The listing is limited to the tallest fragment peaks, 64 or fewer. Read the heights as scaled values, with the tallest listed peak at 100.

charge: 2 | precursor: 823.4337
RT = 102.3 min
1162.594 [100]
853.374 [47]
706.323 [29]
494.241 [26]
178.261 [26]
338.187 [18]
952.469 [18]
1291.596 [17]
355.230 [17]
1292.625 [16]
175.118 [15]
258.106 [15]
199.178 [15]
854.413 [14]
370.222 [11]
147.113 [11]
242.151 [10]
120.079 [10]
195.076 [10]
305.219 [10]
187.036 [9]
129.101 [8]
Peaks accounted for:
- 120.08: Imm-F
- 175.12: y1
- 199.18: a2
- 242.15: internal LQ
- 355.23: b3
- 494.24: y4
- 706.32: y6
- 853.37: y7
- 952.47: y8
- 1162.59: y10
Possible identities:
1. ILQEPLVFPDGFDR (99%)
Elemental formula: C77H116N18O22
Monoisotopic mass: 1644.8512 Da
Precursor mass error: +1.0 ppm
Matched intensity: 63%
Cleavages seen: 7 of 13

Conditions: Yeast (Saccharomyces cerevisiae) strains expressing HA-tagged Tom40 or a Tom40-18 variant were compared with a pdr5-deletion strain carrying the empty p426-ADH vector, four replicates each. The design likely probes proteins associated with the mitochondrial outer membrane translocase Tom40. Experimental condition: organism: Saccharomyces cerevisiae. Enzymatic digestion was performed using trypsin. Fragmentation | HCD.